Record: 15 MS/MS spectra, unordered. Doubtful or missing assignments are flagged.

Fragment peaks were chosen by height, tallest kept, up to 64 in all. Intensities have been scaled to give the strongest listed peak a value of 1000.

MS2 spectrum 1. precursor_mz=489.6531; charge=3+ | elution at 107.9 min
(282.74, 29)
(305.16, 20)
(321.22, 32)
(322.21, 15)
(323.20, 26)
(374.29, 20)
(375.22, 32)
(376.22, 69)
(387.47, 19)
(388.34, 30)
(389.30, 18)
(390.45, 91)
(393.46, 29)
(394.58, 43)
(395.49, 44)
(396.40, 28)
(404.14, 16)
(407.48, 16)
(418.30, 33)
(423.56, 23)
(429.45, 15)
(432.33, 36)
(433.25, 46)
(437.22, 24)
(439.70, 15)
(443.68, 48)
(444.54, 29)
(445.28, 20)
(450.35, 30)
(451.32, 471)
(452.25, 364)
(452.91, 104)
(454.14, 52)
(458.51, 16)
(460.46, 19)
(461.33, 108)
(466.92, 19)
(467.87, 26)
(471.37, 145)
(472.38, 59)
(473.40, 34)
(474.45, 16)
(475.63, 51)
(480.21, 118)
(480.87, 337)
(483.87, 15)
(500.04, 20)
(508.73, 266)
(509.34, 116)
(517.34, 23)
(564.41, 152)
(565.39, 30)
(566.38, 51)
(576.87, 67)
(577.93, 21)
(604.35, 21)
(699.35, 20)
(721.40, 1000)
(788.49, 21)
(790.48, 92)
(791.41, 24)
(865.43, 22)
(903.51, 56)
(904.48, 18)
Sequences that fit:
#1 K[+304.2071]IEDLIK[+304.2071] (confidence 70%)
#2 [+304.2071]-KIEDLIK[+304.2071] (confidence 10%)
#3 [+304.2071]-VLLSADLK[+304.2071] (confidence 10%)
Precursor neutral mass: 1465.937 Da
Peak assignments (first sequence):
451.32,y1+
461.33,y5++
508.73,b6++ or y6-H2O++
564.41,y2+
565.39,y2+ M+1
790.48,b4+
791.41,b4+ M+1
903.51,b5+
904.48,b5+ M+1

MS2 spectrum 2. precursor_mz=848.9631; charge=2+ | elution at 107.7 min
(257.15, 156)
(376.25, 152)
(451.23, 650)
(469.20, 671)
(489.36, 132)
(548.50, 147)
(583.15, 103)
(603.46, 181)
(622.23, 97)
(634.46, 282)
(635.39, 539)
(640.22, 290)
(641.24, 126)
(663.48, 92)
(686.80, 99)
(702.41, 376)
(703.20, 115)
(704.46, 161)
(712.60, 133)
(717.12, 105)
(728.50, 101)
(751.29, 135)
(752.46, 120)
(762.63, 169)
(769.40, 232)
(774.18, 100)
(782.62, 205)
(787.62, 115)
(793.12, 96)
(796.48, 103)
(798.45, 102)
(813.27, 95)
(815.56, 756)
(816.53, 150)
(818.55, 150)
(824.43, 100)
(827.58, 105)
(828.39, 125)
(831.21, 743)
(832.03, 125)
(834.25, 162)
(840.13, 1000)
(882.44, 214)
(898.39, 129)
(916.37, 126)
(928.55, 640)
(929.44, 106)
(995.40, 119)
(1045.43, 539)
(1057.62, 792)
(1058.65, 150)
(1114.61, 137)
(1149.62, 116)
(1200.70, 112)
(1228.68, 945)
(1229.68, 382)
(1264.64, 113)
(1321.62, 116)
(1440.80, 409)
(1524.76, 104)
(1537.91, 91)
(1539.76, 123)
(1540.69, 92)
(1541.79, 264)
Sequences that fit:
#1 [+304.2071]-AINVLLEGNPDTH (confidence 99%)
Precursor neutral mass: 1695.912 Da
Peak assignments:
257.15,y2+
376.25,b1+
451.23,y4-H2O+
469.20,y4+
489.36,b2+
583.15,y5+
603.46,b3+
622.23,y6-H2O+
640.22,y6+
641.24,y6+ M+1
702.41,b4+
751.29,y7-H2O+
769.40,y7+
787.62,a5+
798.45,b5-NH3+
815.56,b5+
816.53,b5+ M+1
840.13,parent-H2O++
882.44,y8+
928.55,b6+
929.44,b6+ M+1
995.40,y9+
1057.62,b7+
1058.65,b7+ M+1
1114.61,b8+
1200.70,a9+
1228.68,b9+
1229.68,b9+ M+1
1321.62,y12+
1440.80,b11+
1524.76,b12-NH3+
1541.79,b12+

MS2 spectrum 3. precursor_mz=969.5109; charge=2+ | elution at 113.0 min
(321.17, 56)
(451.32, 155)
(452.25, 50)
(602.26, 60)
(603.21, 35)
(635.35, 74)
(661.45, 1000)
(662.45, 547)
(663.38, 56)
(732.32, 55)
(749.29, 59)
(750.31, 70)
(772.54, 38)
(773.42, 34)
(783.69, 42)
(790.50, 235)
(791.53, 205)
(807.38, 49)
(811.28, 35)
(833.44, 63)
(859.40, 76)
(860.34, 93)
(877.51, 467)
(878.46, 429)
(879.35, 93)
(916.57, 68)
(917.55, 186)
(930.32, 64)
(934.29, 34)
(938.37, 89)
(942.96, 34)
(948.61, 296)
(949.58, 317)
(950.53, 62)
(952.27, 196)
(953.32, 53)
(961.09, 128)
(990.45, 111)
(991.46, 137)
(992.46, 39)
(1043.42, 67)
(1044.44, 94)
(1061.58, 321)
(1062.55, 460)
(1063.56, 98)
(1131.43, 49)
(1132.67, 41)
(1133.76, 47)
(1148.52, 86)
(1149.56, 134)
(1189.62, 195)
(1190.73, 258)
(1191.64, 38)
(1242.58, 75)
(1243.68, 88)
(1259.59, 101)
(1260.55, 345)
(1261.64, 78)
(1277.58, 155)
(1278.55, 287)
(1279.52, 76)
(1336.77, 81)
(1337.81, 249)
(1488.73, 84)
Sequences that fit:
#1 DSDGQVFGALASEPLK[+304.2071] (confidence 99%)
Precursor neutral mass: 1937.007 Da
Peak assignments:
451.32,y1+
452.25,y1+ M+1
602.26,b6+
661.45,y3+
662.45,y3+ M+1
732.32,b7-NH3+
749.29,b7+
772.54,y4-H2O+
790.50,y4+
859.40,b9-H2O+
860.34,b9-NH3+
877.51,y5+
948.61,y6+
990.45,b10+
1043.42,b11-H2O+
1044.44,b11-NH3+
1061.58,y7+ or b11+
1131.43,b12-NH3+
1148.52,b12+
1189.62,y9+
1259.59,b13-H2O+
1260.55,b13-NH3+
1261.64,b13-NH3+ M+1
1277.58,b13+
1336.77,y10+

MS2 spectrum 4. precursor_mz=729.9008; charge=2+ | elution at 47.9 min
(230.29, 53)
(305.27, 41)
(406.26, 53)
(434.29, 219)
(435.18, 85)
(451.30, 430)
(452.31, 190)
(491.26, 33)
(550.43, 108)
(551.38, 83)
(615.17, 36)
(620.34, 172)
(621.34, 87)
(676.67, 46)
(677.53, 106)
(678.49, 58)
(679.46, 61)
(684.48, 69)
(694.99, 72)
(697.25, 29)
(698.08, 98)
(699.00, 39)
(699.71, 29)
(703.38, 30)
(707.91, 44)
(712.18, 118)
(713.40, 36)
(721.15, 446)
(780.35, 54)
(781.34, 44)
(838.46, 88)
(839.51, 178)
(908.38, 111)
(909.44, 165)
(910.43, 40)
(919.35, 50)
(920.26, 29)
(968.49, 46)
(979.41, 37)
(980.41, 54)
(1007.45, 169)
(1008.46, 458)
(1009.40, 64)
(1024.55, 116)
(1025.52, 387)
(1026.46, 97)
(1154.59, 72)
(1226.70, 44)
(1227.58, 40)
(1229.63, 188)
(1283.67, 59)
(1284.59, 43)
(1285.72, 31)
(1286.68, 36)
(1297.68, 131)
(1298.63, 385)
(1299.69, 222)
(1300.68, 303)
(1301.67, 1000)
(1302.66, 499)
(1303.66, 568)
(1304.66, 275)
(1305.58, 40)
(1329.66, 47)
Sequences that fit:
#1 [+304.2071]-EGEC[+57.0215]QVK[+304.2071] picked at isotope +1 (confidence 95%)
Precursor neutral mass: 1457.787 Da (M+1 peak)
Peak assignments:
406.26,a1+
434.29,b1+
435.18,b1+ M+1
451.30,y1+
491.26,b2+
550.43,y2+
620.34,b3+
621.34,b3+ M+1
678.49,y3+
780.35,b4+
838.46,y4+
908.38,b5+
979.41,a6+
1007.45,b6+
1024.55,y6+

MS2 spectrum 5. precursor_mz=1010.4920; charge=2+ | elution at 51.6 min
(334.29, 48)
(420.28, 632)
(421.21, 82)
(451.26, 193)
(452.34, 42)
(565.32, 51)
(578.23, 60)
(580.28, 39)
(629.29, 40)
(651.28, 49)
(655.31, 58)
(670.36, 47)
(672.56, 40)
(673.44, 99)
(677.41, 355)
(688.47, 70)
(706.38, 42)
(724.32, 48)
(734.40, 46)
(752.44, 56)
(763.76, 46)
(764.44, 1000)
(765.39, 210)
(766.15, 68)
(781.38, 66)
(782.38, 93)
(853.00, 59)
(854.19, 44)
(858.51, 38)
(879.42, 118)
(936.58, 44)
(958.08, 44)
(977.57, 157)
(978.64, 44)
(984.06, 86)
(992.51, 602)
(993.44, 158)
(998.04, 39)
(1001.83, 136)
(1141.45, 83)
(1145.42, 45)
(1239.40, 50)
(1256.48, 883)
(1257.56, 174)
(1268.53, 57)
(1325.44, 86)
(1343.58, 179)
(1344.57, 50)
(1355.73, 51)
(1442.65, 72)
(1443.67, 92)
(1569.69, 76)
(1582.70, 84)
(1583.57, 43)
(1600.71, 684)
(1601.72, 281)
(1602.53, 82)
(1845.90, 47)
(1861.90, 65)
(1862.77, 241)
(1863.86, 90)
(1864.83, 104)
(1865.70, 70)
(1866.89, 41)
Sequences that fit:
#1 [+304.2071]-N[+0.9840]GTSSTC[+57.0215]QDSPEK[+304.2071] (confidence 98%)
Precursor neutral mass: 2018.969 Da
Peak assignments:
420.28,b1+
421.21,b1+ M+1
451.26,y1+
452.34,y1+ M+1
578.23,b3+
580.28,y2+
677.41,y3+
724.32,a5+
734.40,b5-H2O+
752.44,b5+
764.44,y4+
765.39,y4+ M+1
879.42,y5+
1141.45,b8+
1239.40,b9-NH3+
1256.48,b9+
1257.56,b9+ M+1
1268.53,y8+
1325.44,b10-H2O+
1343.58,b10+
1344.57,b10+ M+1
1355.73,y9+
1442.65,y10+
1569.69,b12+
1582.70,y12-H2O+
1583.57,y12-H2O+ M+1
1600.71,y12+
1601.72,y12+ M+1

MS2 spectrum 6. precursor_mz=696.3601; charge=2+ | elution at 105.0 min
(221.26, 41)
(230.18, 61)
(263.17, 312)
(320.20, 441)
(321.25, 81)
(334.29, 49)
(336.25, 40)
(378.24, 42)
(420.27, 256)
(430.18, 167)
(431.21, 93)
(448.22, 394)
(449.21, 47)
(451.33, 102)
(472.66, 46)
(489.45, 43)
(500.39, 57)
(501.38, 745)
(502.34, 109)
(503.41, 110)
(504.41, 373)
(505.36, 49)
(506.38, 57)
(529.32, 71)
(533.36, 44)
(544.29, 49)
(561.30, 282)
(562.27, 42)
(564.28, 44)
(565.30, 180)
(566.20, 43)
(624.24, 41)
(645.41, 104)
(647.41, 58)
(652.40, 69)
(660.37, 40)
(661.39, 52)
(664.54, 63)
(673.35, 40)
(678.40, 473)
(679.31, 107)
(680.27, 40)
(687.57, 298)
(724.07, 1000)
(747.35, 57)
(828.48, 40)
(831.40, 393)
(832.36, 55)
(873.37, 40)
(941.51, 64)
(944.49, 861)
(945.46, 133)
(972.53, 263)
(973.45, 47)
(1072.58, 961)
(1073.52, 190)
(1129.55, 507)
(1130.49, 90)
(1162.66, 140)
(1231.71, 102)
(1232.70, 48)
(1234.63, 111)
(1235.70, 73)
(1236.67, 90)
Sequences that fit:
#1 [+304.2071]-DPQGEIQGPF (confidence 99%)
Precursor neutral mass: 1390.706 Da
Peak assignments:
263.17,y2+
320.20,y3+
420.27,b1+
430.18,y4-H2O+
448.22,y4+
449.21,y4+ M+1
489.45,a2+
544.29,y5-NH3+
561.30,y5+
562.27,y5+ M+1
645.41,b3+
673.35,y6-NH3+
687.57,parent-H2O++
747.35,y7+
831.40,b5+
832.36,b5+ M+1
944.49,b6+
945.46,b6+ M+1
972.53,y9+
973.45,y9+ M+1
1072.58,b7+
1073.52,b7+ M+1
1129.55,b8+
1130.49,b8+ M+1

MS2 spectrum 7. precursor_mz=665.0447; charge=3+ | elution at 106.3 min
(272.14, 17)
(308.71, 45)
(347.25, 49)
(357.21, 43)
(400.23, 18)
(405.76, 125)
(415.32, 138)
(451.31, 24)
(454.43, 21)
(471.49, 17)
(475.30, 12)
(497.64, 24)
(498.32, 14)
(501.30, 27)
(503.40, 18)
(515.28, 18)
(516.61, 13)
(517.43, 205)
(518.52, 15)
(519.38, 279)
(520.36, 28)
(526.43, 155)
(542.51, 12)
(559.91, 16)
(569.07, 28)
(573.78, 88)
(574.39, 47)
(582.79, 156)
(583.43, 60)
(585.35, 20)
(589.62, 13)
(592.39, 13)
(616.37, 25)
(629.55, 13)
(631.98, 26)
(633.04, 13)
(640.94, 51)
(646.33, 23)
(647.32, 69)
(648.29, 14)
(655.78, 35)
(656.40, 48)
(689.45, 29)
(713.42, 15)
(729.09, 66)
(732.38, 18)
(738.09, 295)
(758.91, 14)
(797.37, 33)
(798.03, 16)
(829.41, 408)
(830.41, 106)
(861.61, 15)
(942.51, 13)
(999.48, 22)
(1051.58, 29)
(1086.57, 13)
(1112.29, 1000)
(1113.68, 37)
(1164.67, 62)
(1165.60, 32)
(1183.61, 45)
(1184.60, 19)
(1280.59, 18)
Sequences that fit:
#1 [+304.2071]-TLPPPPSGLPFNAQPR (confidence 99%)
Precursor neutral mass: 1992.112 Da
Peak assignments:
405.76,b5++
415.32,y7++
501.30,b2-H2O+
517.43,b8-H2O++
519.38,b2+
520.36,b2+ M+1
526.43,b8++
573.78,b9-H2O++
582.79,b9++
616.37,b3+
640.94,y12++
689.45,y13++
738.09,y14++
797.37,b13++
829.41,y7+
830.41,y7+ M+1
999.48,y9+
1051.58,b8+
1164.67,b9+
1183.61,y11+
1184.60,y11+ M+1

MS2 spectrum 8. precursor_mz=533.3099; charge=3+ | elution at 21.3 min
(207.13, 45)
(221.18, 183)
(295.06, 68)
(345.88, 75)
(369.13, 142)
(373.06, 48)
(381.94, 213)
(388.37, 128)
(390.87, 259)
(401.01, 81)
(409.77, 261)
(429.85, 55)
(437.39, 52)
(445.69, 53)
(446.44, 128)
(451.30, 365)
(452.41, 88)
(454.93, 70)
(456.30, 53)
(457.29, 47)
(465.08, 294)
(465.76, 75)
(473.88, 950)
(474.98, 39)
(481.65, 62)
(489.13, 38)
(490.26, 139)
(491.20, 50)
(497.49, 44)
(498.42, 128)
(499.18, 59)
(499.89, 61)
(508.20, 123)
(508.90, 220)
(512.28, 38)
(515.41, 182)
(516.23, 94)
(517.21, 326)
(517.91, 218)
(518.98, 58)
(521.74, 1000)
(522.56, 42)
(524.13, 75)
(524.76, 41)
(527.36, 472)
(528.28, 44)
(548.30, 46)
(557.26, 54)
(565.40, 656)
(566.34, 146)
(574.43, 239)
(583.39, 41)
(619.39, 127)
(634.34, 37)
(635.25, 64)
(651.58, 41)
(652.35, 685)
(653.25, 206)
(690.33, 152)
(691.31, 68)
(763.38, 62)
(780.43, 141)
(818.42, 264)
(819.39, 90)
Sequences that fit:
#1 K[+304.2071]GEAQQSNK[+304.2071] (confidence 85%)
#2 [+304.2071]-KGEAQQSNK[+304.2071] (confidence 15%)
Precursor neutral mass: 1596.908 Da
Peak assignments (first sequence):
390.87,y4++
409.77,b5++
451.30,y1+
452.41,y1+ M+1
454.93,y5++
473.88,b6++
490.26,b2+ or y6++
508.20,b7-H2O++
517.21,b7++
527.36,parent-H2O+++
548.30,y2-NH3+
565.40,y2+
566.34,y2+ M+1
574.43,b8++ or y8-H2O++
583.39,y8++
619.39,b3+
634.34,y3-H2O+
652.35,y3+
653.25,y3+ M+1
690.33,b4+
691.31,b4+ M+1
763.38,y4-NH3+
780.43,y4+
818.42,b5+
819.39,b5+ M+1

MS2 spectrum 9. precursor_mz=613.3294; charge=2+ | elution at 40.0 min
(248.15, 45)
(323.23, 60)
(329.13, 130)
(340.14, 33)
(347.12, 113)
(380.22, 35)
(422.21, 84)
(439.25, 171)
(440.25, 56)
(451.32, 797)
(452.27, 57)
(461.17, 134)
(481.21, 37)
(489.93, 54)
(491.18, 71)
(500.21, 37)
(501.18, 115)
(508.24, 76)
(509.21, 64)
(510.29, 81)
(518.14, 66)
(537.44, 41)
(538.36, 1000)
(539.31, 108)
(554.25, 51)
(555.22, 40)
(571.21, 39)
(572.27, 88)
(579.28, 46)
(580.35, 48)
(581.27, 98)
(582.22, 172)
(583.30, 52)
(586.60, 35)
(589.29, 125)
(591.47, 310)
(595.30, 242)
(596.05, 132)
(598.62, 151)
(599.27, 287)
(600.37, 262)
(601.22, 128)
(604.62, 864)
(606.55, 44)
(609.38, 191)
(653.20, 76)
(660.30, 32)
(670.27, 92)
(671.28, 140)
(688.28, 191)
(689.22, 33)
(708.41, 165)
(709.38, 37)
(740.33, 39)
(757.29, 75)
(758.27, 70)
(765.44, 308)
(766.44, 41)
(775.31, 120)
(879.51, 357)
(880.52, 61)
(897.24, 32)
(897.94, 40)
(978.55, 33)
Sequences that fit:
#1 C[+57.0215]SVNGVASK[+304.2071] (confidence 99%)
Precursor neutral mass: 1224.644 Da
Peak assignments:
248.15,b2+
329.13,b3-H2O+
347.12,b3+
451.32,y1+
452.27,y1+ M+1
461.17,b4+
489.93,y7++
500.21,b5-H2O+
501.18,b5-NH3+
518.14,b5+
538.36,y2+
539.31,y2+ M+1
589.29,a6+
599.27,b6-H2O+
604.62,parent-H2O++
609.38,y3+
660.30,a7+
670.27,b7-H2O+
671.28,b7-NH3+
688.28,b7+
689.22,b7+ M+1
708.41,y4+
709.38,y4+ M+1
757.29,b8-H2O+
765.44,y5+
766.44,y5+ M+1
775.31,b8+
879.51,y6+
880.52,y6+ M+1
978.55,y7+

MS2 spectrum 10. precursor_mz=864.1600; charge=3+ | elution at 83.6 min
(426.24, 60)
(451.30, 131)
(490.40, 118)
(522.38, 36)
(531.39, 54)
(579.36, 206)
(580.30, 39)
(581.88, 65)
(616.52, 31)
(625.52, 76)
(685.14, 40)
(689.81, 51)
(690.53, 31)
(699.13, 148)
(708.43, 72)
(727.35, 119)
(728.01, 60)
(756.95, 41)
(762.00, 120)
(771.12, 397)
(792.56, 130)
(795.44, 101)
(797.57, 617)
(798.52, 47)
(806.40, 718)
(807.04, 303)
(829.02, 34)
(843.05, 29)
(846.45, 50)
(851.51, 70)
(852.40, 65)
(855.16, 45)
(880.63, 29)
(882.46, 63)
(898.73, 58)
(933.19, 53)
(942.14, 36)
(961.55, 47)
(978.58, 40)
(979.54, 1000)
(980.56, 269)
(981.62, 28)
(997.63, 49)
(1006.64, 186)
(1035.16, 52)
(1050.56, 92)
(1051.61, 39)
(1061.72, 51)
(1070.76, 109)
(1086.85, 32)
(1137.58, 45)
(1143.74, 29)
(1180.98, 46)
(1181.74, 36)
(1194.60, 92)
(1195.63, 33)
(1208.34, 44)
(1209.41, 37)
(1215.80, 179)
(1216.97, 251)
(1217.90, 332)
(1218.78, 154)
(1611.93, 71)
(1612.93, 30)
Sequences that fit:
#1 [+304.2071]-NK[+304.2071]PLTSFGSAPSSEGAK[+304.2071] (confidence 99%)
Precursor neutral mass: 2589.458 Da
Peak assignments:
426.24,b2++
451.30,y1+
490.40,y7++
522.38,y2+
531.39,b4++
579.36,y3+
580.30,y3+ M+1
581.88,b5++
625.52,b6++
699.13,b7++
708.43,y4+
727.35,b8++
762.00,b9-H2O++
771.12,b9++
795.44,y5+
797.57,b10-H2O++
806.40,b10++
851.51,b2+
855.16,b11++
882.46,y6+
898.73,b12++
942.14,b13++
961.55,y7-H2O+
979.54,y7+
980.56,y7+ M+1
997.63,b14-H2O++
1006.64,b14++
1035.16,b15++
1050.56,y8+
1051.61,y8+ M+1
1061.72,b4+
1070.76,b16++
1137.58,y9+
1194.60,y10+
1195.63,y10+ M+1
1611.93,b10+
1612.93,b10+ M+1

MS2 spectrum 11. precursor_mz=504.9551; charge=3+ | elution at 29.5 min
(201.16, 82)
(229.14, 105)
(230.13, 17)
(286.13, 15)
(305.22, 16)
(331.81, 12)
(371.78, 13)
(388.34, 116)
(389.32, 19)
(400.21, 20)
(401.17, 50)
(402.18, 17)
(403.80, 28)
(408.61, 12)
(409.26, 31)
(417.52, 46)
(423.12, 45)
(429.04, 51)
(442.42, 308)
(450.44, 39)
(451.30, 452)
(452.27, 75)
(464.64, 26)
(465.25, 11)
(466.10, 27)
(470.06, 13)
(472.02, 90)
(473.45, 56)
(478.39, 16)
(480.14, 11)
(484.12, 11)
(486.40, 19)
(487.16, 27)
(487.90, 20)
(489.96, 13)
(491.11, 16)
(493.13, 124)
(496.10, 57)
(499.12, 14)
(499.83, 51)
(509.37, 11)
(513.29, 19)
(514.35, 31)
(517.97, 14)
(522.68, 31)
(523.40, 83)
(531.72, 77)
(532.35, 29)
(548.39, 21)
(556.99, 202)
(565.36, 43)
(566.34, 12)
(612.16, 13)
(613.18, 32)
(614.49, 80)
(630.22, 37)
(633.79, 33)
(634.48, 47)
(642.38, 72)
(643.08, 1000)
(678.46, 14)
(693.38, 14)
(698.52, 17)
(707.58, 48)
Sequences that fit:
#1 VEGDNDK[+304.2071]K[+304.2071] (confidence 99%)
Precursor neutral mass: 1511.843 Da
Peak assignments:
201.16,a2+ or b4++
229.14,b2+
401.17,b4+
402.18,b4+ M+1
442.42,y2++
451.30,y1+
452.27,y1+ M+1
472.02,y7+++
556.99,y4++
614.49,y5++
630.22,b6+
643.08,y6++
707.58,y7++

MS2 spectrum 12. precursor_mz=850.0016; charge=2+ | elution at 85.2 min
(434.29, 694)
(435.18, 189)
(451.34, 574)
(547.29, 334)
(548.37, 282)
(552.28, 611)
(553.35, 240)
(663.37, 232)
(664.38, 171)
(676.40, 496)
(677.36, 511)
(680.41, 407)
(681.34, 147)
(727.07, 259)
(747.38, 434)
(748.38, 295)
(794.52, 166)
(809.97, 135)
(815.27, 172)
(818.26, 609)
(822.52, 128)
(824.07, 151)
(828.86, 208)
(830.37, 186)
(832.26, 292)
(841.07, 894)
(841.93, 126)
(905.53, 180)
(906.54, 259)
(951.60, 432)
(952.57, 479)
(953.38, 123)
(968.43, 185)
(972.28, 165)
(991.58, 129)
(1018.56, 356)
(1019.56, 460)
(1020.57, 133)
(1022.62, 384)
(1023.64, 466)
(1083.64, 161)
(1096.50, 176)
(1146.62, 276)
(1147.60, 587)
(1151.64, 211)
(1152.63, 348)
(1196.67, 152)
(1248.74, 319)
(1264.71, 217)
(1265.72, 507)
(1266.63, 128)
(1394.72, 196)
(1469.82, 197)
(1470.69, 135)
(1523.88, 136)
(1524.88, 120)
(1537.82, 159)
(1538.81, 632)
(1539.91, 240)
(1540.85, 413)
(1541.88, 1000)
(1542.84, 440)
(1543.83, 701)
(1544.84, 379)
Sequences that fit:
#1 [+304.2071]-EIEATGLQTK[+304.2071] picked at isotope +1 (confidence 99%)
Precursor neutral mass: 1697.989 Da (M+1 peak)
Peak assignments:
434.29,b1+
435.18,b1+ M+1
451.34,y1+
547.29,b2+
552.28,y2+
553.35,y2+ M+1
663.37,y3-NH3+
676.40,b3+
680.41,y3+
681.34,y3+ M+1
747.38,b4+
830.37,b5-H2O+
905.53,b6+
951.60,y6+
1018.56,b7+
1022.62,y7+
1146.62,b8+
1151.64,y8+
1264.71,y9+

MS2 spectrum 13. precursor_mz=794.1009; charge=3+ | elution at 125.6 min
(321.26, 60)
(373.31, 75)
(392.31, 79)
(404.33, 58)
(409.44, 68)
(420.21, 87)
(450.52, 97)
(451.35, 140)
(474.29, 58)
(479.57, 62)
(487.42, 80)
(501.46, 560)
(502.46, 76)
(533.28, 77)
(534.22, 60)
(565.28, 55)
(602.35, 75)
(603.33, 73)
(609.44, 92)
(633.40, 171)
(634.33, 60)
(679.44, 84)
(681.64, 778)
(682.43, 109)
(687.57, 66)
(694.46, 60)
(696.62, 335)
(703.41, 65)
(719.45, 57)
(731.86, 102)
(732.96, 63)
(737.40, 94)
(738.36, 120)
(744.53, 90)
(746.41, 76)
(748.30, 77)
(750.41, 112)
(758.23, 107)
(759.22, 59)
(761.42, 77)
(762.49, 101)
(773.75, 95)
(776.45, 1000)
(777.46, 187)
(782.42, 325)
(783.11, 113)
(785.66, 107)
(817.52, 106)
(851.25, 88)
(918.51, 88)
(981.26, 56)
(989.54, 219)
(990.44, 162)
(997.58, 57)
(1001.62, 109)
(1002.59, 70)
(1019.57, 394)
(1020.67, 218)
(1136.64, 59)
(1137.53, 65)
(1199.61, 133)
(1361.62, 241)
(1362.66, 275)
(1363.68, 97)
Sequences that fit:
#1 [+304.2071]-VTQIATTPQFPDMILSASR (confidence 99%)
Precursor neutral mass: 2379.281 Da
Peak assignments:
404.33,b1+
420.21,y4+
487.42,b2-H2O+
533.28,y5+
633.40,b3+
634.33,b3+ M+1
681.64,y12++
687.57,b10-H2O++
696.62,b10++
731.86,y13++
746.41,b4+
777.46,y7+
782.42,y14++
817.52,b5+
918.51,b6+
981.26,b15++
989.54,y9+
990.44,y9+ M+1
1001.62,b7-H2O+
1019.57,b7+
1020.67,b7+ M+1
1136.64,y10+
1361.62,y12+

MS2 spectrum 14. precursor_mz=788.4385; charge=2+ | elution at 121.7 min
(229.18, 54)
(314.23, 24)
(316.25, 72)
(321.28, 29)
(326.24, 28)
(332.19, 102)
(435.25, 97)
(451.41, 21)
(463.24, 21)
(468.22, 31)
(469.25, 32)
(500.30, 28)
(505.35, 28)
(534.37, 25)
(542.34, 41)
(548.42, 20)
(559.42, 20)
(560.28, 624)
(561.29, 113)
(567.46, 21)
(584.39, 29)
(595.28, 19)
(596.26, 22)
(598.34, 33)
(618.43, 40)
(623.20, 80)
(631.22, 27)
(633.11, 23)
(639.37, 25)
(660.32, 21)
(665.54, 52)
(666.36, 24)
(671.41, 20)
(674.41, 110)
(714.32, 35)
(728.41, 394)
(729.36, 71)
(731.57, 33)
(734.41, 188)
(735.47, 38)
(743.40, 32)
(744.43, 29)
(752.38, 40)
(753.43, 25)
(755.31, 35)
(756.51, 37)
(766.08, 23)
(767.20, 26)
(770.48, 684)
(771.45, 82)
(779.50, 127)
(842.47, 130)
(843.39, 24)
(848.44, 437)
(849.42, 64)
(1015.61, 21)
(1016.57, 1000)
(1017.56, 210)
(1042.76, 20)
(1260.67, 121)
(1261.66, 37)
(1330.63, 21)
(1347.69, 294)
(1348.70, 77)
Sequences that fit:
#1 [+304.2071]-TQSLNPAPFSPL (confidence 99%)
Precursor neutral mass: 1574.862 Da
Peak assignments:
229.18,y2+
316.25,y3+
463.24,y4+
534.37,b2+
542.34,y5-H2O+
560.28,y5+
561.29,y5+ M+1
728.41,y7+
729.36,y7+ M+1
734.41,b4+
735.47,b4+ M+1
779.50,parent-H2O++
842.47,y8+
843.39,y8+ M+1
848.44,b5+
849.42,b5+ M+1
1016.57,b7+
1017.56,b7+ M+1
1260.67,b9+
1261.66,b9+ M+1
1330.63,b10-NH3+
1347.69,b10+
1348.70,b10+ M+1

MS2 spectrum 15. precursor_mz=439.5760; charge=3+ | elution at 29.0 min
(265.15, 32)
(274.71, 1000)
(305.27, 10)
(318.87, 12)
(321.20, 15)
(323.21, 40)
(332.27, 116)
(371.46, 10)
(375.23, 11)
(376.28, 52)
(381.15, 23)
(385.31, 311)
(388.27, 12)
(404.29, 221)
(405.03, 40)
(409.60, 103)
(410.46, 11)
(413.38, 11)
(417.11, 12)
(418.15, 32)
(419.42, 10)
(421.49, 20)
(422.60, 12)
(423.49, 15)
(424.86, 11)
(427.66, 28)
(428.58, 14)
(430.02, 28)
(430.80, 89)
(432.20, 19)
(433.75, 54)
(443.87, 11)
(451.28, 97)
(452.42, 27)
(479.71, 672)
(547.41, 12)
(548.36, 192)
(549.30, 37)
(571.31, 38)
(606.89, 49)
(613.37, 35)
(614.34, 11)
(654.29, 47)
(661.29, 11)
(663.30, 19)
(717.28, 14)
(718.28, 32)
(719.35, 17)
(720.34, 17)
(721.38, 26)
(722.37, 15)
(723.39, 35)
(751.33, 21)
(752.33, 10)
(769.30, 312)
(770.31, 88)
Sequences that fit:
#1 TGHSGTLDPK[+304.2071] (confidence 45%)
Precursor neutral mass: 1315.706 Da
Peak assignments:
274.71,y2++
332.27,y3++
385.31,b8++
451.28,y1+
452.42,y1+ M+1
548.36,y2+
549.30,y2+ M+1
654.29,b7+
751.33,b8-H2O+
752.33,b8-H2O+ M+1
769.30,b8+
770.31,b8+ M+1

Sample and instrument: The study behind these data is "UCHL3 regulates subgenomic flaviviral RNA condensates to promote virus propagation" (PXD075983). The sample under study is from Homo sapiens. The study asks which host proteins associate with Zika virus subgenomic flaviviral RNA (sfRNA) during infection. HEK293 cells expressing a BoxB-tagged sfRNA or a control RNA motif together with the BASU biotin ligase were infected with Zika virus or mock-infected, and biotinylated proteins were captured on streptavidin and quantified by isobaric-labelled LC-MS/MS. Biotin-labelled proteins captured on streptavidin magnetic beads, eluted by boiling, digested, TMT labelled, peptides fractionated; LC-MS/MS on Q Exactive Orbitrap. Digest: trypsin. Instrument used: Q Exactive HF. Fragmentation used: CID. Fragment m/z values are accurate only to about 0.5.